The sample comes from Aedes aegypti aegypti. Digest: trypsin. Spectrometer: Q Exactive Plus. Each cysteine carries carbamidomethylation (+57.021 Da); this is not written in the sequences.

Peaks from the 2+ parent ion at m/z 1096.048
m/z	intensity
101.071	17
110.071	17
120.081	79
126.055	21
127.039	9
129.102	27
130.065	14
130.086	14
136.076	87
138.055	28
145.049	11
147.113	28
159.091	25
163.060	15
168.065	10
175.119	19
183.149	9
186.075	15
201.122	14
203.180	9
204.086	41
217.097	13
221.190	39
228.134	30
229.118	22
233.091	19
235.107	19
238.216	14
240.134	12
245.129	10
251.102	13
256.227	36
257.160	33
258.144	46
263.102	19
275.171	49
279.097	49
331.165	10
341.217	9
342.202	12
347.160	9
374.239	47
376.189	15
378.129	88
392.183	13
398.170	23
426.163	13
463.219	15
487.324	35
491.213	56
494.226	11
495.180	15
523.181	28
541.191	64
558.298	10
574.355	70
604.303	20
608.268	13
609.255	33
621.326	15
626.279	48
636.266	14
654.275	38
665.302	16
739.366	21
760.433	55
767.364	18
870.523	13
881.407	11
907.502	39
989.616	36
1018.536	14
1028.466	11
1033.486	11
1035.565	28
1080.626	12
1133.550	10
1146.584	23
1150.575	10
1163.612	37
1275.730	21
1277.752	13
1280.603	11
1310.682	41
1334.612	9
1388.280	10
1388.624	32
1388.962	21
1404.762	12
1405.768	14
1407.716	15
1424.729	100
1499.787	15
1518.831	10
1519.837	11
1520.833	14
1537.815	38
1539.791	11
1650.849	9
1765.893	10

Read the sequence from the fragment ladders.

The neutral mass calculated from the precursor m/z 1096.048 and charge 2+ is 2190.081 Da.

Reading the y ions from the C-terminus, with water plus a proton (19.018) as the start:
y1 147.113: +128.095 = K
y2 275.171: +128.058 = Q
y3 374.239: +99.068 = V
y4 487.324: +113.085 = L/I
y5 574.355: +87.031 = S
y6 760.433: +186.078 = W
y7 907.502: +147.069 = F
y8 1035.565: +128.063 = Q
y9 1163.612: +128.047 = Q
y10 1310.682: +147.070 = F
y11 1424.729: +114.047 = N
y12 1537.815: +113.086 = L/I
Going from the last y ion to the whole peptide (MH+): 653.27 = a gap (residues unknown)

Starting from a proton (1.007), the b series reads from the N-terminus:
b2 279.097: +278.090 = perhaps D + Y, or F + M, or M + M(+15.99) (order unknown)
b3 426.163: +147.066 = F
b4 541.191: +115.028 = D
b5 654.275: +113.084 = L/I
b6 767.364: +113.089 = L/I
b7 881.407: +114.043 = N
b8 1028.466: +147.059 = F

Sequence with mass gaps: <gap 278.090>FDLLNFQQFWSLVQK. L = Leu or Ile.

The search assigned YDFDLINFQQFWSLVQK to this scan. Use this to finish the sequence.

Gap 278.090 -> YD (278.090)
Total: 2190.079 Da calculated, 2190.081 Da from the precursor.

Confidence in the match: firm
Ion assignments: immonium Q 101.071, immonium F 120.081, y1-H2O 129.102, y1-NH3 130.086, immonium Y 136.076, y1 147.113, immonium W 159.091, SL internal 201.122, IN internal 228.134, DL internal 229.118, DF-CO internal 235.107, a2 251.102, y2-H2O 257.160, y2-NH3 258.144, DF internal 263.102, y2 275.171, b2 279.097, LIN internal 341.217, DLI internal 342.202, y3 374.239, FDL internal 376.189, DFD internal 378.129, a3 398.170, b3 426.163, y4 487.324, DFDL internal 491.213, b4-H2O 523.181, b4 541.191, y5 574.355, a5 626.279, b5-H2O 636.266, b5 654.275, a6 739.366, y6 760.433, b6 767.364, b7 881.407, y7 907.502, y8-NH3 1018.536, b8 1028.466, y8 1035.565, y9-NH3 1146.584, y9 1163.612, y10 1310.682, y11-NH3 1407.716, y11 1424.729, y12 1537.815